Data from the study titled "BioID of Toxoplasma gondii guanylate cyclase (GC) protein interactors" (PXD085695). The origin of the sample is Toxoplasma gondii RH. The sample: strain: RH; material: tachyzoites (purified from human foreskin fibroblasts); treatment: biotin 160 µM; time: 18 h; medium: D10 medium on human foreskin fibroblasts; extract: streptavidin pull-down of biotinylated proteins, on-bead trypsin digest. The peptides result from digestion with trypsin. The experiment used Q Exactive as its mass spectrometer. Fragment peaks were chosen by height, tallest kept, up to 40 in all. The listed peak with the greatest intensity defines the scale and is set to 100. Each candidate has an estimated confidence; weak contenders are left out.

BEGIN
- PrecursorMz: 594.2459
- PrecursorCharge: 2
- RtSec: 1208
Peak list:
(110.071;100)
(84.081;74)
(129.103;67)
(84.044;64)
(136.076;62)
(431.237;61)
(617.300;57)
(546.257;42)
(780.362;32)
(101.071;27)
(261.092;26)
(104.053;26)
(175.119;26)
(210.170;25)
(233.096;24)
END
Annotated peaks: imm E-H2O = 84.04 | imm M = 104.05 | imm Y = 136.08 | y1 = 175.12 | a2 = 233.10 | b2 = 261.09 | y4 = 431.24 | y5 = 546.26 | y6 = 617.30 | y7 = 780.36
Best match: MEM(+15.99)YADANAR
P(correct): 98%
Close rivals: none close
PTMs: oxidation on M3
Formula: C47H74N14O18S2
Monoisotopic mass: 1186.4747 Da
Mass error: +2.1 ppm
Explained intensity: 59%
Backbone bonds with an ion: 6 of 9
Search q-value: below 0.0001